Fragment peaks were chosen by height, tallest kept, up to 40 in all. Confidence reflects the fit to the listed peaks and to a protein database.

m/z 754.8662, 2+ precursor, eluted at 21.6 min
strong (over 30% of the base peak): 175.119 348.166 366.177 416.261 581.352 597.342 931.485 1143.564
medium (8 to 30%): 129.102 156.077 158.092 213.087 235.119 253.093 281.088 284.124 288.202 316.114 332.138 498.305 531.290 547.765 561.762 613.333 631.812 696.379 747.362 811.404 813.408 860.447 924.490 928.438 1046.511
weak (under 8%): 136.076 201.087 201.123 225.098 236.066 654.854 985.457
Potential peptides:
#1 IDHPDAISEDQLR (fairly confident, 90%)
Modifications: none
Molecular formula: C63H101N19O24
Intensity explained: 55%
Backbone bonds with an ion: 9 of 12
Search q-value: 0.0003
Neutral mass: 1507.718 Da
Annotation: 158.092 [y1-NH3] | 175.119 [y1] | 201.123 [a2] | 213.087 [int. PD] | 225.098 [int. DH-CO] | 235.119 [int. HP] | 253.093 [int. DH] | 284.124 [int. PDA] | 288.202 [y2] | 348.166 [b3-H2O] | 366.177 [b3] | 416.261 [y3] | 531.290 [y4] | 631.812 [y11-H2O^2] | 747.362 [y6] | 860.447 [y7] | 931.485 [y8] | 1046.511 [y9] | 1143.564 [y10]

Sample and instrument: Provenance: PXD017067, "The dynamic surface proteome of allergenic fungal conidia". Experimental condition: organism: Alternaria alternata; material: resting conidia. Proteolysis: trypsin. Spectra from Q Exactive.